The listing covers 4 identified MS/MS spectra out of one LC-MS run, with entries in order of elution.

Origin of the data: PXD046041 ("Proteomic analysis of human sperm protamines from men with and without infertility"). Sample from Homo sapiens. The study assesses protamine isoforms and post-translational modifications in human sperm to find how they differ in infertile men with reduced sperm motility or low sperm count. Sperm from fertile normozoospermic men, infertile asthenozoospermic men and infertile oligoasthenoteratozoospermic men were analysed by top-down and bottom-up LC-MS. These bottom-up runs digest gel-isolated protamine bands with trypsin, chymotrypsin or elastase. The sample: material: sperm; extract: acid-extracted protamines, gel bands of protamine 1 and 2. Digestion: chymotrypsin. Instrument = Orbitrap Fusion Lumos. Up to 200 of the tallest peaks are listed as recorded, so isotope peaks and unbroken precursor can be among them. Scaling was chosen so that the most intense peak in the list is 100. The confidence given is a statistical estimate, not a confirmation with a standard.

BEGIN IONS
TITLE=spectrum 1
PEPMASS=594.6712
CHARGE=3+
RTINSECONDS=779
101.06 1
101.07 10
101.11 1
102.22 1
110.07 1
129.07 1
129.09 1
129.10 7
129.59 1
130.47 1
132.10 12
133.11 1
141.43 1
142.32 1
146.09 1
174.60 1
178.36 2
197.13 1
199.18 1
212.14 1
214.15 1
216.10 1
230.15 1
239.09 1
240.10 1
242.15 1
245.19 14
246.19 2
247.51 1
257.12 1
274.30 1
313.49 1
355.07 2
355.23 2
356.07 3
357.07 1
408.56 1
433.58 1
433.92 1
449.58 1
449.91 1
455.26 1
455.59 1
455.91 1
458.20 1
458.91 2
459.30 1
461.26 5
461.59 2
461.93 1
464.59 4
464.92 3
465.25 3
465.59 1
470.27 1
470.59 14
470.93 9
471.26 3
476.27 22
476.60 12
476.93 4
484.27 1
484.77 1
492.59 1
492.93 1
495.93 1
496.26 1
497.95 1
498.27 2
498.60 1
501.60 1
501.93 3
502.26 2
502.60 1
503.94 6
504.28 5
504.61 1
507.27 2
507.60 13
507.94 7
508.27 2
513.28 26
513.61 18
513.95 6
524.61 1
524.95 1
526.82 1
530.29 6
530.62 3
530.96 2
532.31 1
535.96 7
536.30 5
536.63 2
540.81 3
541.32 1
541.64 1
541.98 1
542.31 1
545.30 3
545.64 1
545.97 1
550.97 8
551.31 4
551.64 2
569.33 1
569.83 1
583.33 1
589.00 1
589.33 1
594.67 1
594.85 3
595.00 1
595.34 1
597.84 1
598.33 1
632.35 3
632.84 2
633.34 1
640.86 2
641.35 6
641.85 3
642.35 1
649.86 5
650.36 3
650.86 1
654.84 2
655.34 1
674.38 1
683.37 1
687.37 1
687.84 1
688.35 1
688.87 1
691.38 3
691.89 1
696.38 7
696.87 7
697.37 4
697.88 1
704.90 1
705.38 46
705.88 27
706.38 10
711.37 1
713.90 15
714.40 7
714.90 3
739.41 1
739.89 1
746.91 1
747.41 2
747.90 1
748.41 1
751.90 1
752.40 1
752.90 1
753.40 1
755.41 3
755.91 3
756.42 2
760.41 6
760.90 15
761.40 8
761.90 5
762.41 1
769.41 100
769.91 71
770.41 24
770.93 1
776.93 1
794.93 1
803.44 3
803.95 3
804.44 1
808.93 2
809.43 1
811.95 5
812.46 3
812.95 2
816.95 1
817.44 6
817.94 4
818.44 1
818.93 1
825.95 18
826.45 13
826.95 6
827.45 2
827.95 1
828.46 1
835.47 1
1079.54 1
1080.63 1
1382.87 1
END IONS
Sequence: KTTKSQRHLGGSQQLL [high, 90%]
Modified residues: none; Calculated monoisotopic mass: 1780.9908 Da; Intensity explained: 57%; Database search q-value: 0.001; Order not shown by the fragments: K1-T2, T3-Q6, R7-H8
Fragment annotation: 101.07 = immonium Q | 101.11 = a1 | 110.07 = immonium H | 132.10 = y1 | 133.11 = y1 13C | 212.14 = b2-H2O | 214.15 = int QL-CO | 216.10 = int SQ | 230.15 = b2 | 242.15 = int QL | 245.19 = y2 | 246.19 = y2 13C | 257.12 = int QQ | 355.23 = y3-H2O | 484.27 = b8^2 | 484.77 = b8^2 13C | 532.31 = b9-NH3^2 | 540.81 = b9^2 | 541.32 = b9^2 13C | 569.33 = b10^2 | 569.83 = b10^2 13C | 589.00 = precursor-NH3^3 | 589.33 = precursor-NH3^3 13C | 594.67 = precursor^3 | 595.00 = precursor^3 13C | 595.34 = precursor^3 13C2 | 597.84 = b11^2 | 598.33 = b11^2 13C | 632.35 = b12-H2O^2 | 632.84 = b12-H2O^2 13C | 633.34 = b12-H2O^2 13C2 | 641.35 = b12^2 | 641.85 = b12^2 13C | 642.35 = b12^2 13C2 | 674.38 = b6 | 696.38 = b13-H2O^2 | 696.87 = b13-NH3^2 | 697.37 = b13-NH3^2 13C | 697.88 = b13-NH3^2 13C2 | 705.38 = b13^2 | 705.88 = b13^2 13C | 706.38 = b13^2 13C2 | 760.41 = b14-H2O^2 | 760.90 = b14-NH3^2 | 761.40 = b14-NH3^2 13C | 761.90 = b14-NH3^2 13C2 | 769.41 = b14^2 | 769.91 = b14^2 13C | 770.41 = b14^2 13C2 | 776.93 = y14^2 | 812.46 = b7-H2O | 816.95 = b15-H2O^2 | 817.44 = b15-NH3^2 | 817.94 = b15-NH3^2 13C | 818.44 = b15-NH3^2 13C2 | 818.93 = y15-NH3^2 | 825.95 = b15^2 | 826.45 = b15^2 13C | 826.95 = b15^2 13C2 | 827.45 = b15^2 13C3 | 1080.63 = b9

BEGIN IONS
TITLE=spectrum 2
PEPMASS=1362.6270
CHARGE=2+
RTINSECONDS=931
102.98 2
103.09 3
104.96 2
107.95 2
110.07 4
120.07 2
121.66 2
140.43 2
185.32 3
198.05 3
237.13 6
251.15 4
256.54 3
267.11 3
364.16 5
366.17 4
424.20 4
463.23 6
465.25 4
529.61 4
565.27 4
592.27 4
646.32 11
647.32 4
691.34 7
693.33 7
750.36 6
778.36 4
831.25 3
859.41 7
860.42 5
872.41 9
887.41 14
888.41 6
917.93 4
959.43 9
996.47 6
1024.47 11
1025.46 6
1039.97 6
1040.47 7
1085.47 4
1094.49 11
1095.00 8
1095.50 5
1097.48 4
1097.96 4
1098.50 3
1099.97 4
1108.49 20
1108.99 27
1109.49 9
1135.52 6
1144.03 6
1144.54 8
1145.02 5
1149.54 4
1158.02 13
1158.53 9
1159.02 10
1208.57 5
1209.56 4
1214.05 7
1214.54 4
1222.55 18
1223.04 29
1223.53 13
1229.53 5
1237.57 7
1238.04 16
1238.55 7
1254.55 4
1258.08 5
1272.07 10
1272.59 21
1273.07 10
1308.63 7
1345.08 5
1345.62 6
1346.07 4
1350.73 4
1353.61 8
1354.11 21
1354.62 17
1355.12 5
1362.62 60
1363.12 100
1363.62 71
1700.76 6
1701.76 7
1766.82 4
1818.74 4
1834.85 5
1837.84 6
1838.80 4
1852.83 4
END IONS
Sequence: LHGQEQGHHGQEEQGLSPEHVEVY [very high, 99%]
Modified residues: none; Calculated monoisotopic mass: 2723.2324 Da; Intensity explained: 65%; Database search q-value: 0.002; Order not shown by the fragments: L1-H2, G3-E5, G10-Q11, E12-L16, P18-E19
Fragment annotation: 110.07 = immonium H | 237.13 = int HV | 251.15 = b2 | 267.11 = int EH | 364.16 = int PEH | 366.17 = int EHV | 463.23 = int PEHV | 465.25 = int HVEV | 565.27 = b5 | 592.27 = int PEHVE | 646.32 = y5 | 647.32 = y5 13C | 691.34 = int PEHVEV | 693.33 = b6 | 750.36 = b7 | 872.41 = y7 | 887.41 = b8 | 888.41 = b8 13C | 917.93 = b17-H2O^2 | 959.43 = y8 | 996.47 = a9 | 1024.47 = b9 | 1039.97 = b19^2 | 1040.47 = b19^2 13C | 1099.97 = b20-NH3^2 | 1108.49 = b20^2 | 1108.99 = b20^2 13C | 1109.49 = b20^2 13C2 | 1149.54 = b21-NH3^2 | 1158.02 = b21^2 | 1158.53 = b21^2 13C | 1209.56 = b11 | 1214.05 = b22-NH3^2 | 1214.54 = b22-NH3^2 13C | 1222.55 = b22^2 | 1237.57 = y22^2 | 1272.07 = b23^2 | 1353.61 = precursor-H2O^2 | 1354.11 = precursor-NH3^2 | 1362.62 = precursor^2 | 1363.12 = precursor^2 13C | 1363.62 = precursor^2 13C2 | 1700.76 = y15 | 1701.76 = y15 13C | 1834.85 = b17-H2O | 1837.84 = y16 | 1852.83 = b17

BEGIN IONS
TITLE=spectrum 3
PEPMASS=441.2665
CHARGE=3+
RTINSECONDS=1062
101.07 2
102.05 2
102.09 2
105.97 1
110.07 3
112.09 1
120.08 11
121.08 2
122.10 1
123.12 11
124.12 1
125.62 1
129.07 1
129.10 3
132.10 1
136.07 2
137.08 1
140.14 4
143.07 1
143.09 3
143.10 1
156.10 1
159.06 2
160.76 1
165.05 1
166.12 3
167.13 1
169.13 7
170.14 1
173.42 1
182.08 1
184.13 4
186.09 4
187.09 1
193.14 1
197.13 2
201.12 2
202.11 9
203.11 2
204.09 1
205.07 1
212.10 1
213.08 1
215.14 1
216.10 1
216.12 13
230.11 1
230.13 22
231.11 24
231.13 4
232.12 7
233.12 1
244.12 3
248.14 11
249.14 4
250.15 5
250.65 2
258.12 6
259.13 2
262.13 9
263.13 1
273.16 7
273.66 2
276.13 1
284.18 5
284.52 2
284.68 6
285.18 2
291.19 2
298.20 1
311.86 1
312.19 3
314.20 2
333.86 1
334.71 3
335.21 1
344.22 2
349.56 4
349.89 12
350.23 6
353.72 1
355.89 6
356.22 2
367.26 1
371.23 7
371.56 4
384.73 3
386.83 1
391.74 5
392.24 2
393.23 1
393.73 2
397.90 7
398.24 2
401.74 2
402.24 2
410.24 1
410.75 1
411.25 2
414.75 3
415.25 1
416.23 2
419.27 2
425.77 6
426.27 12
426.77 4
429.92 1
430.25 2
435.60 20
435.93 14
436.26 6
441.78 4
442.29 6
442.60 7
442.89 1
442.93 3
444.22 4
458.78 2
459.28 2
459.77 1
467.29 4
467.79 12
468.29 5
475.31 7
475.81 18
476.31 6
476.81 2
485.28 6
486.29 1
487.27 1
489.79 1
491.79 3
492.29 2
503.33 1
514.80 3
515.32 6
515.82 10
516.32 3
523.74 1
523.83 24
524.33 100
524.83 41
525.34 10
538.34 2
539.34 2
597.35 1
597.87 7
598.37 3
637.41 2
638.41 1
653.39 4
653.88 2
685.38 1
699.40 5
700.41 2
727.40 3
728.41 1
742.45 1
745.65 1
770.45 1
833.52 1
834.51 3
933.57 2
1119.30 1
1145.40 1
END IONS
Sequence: QFPVGRVHRLL [high, 95%]
Modified residues: none; Calculated monoisotopic mass: 1320.7779 Da; Intensity explained: 18%; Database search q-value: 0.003; Order not shown by the fragments: Q1-F2, G5-R6, H8-L10
Fragment annotation: 101.07 = a1 | 110.07 = immonium H | 112.09 = immonium R-NH3 | 120.08 = immonium F | 121.08 = immonium F 13C | 132.10 = y1 | 248.14 = a2 | 249.14 = a2 13C | 258.12 = b2-H2O | 259.13 = b2-H2O 13C | 276.13 = b2 | 349.56 = y9^3 | 425.77 = y7^2 | 435.60 = precursor-NH3^3 | 435.93 = precursor-NH3^3 13C | 436.26 = precursor-NH3^3 13C2 | 475.31 = y8^2 | 515.32 = y9-NH3^2 | 523.83 = y9^2 | 538.34 = y4 | 637.41 = y5 | 685.38 = b6 | 833.52 = y7-NH3

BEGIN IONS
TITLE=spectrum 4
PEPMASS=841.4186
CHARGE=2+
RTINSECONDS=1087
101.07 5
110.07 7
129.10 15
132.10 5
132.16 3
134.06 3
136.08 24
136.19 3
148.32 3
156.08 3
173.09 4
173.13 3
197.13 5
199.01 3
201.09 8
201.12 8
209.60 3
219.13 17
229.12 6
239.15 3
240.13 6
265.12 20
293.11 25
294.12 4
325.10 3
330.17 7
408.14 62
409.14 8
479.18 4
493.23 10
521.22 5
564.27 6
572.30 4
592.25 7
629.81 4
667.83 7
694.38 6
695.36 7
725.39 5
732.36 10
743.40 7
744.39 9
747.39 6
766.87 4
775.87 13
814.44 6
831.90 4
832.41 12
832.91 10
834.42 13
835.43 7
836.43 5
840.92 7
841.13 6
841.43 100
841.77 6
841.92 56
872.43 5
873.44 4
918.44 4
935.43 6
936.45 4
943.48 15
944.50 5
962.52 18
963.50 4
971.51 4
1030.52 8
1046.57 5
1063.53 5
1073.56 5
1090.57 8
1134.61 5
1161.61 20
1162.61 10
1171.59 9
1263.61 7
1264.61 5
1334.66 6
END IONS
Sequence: YEDIAQKSKAEAESL [very high, 99%]
Modified residues: none; Calculated monoisotopic mass: 1680.8206 Da; Intensity explained: 54%; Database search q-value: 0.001; Order not shown by the fragments: Y1-E2, A10-E11
Fragment annotation: 101.07 = immonium Q | 132.10 = y1 | 136.08 = immonium Y | 173.09 = int AE-CO | 201.09 = int AE | 201.12 = y2-H2O | 219.13 = y2 | 229.12 = int DI | 265.12 = a2 | 293.11 = b2 | 294.12 = b2 13C | 330.17 = y3-H2O | 408.14 = b3 | 409.14 = b3 13C | 493.23 = a4 | 521.22 = b4 | 572.30 = y11-H2O^2 | 592.25 = b5 | 667.83 = b12^2 | 695.36 = y13^2 | 732.36 = b13^2 | 747.39 = y7 | 766.87 = b14-H2O^2 | 775.87 = b14^2 | 832.41 = precursor-H2O^2 | 832.91 = precursor-H2O^2 13C | 834.42 = y8 | 835.43 = y8 13C | 836.43 = y8 13C2 | 935.43 = b8 | 944.50 = y9-H2O | 962.52 = y9 | 1063.53 = b9 | 1073.56 = y10-NH3 | 1090.57 = y10 | 1161.61 = y11 | 1162.61 = y11 13C | 1263.61 = b11 | 1264.61 = b11 13C | 1334.66 = b12